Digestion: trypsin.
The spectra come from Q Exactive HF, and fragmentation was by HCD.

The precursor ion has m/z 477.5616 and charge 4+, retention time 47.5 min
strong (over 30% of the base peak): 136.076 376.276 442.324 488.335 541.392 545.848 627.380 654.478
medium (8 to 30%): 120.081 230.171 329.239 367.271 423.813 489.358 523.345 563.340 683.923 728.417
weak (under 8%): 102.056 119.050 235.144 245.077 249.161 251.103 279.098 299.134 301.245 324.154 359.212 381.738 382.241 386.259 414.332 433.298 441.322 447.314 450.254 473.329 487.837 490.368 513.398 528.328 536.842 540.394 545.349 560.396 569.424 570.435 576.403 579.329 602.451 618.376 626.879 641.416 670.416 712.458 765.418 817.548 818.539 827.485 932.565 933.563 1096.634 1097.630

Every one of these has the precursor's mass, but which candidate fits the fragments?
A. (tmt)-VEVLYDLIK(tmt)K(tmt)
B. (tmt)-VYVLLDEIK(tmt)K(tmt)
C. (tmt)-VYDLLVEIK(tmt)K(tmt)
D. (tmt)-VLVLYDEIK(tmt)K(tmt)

Candidate D: (tmt)-VLVLYDEIK(tmt)K(tmt). Compare the matched b and y ions: 4 for A, 8 for B, 6 for C and 13 for D.

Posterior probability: 99%
Peak assignments:
| m/z | ion |
|---|---|
| 102.056 | E immonium |
| 136.076 | Y immonium |
| 230.171 | tag ion |
| 245.077 | internal DE |
| 251.103 | internal YD-CO |
| 279.098 | internal YD |
| 301.245 | a1 |
| 329.239 | b1 |
| 367.271 | y2++ |
| 376.276 | y1 |
| 414.332 | a2 |
| 423.813 | y3++ |
| 442.324 | b2 |
| 488.335 | y4++ |
| 513.398 | a3 |
| 536.842 | y5-H2O++ |
| 541.392 | b3 |
| 545.848 | y5++ |
| 618.376 | y6-H2O++ |
| 627.380 | y6++ |
| 654.478 | b4 |
| 683.923 | y7++ |
| 817.548 | b5 |
| 932.565 | b6 |
| 933.563 | b6 M+1 |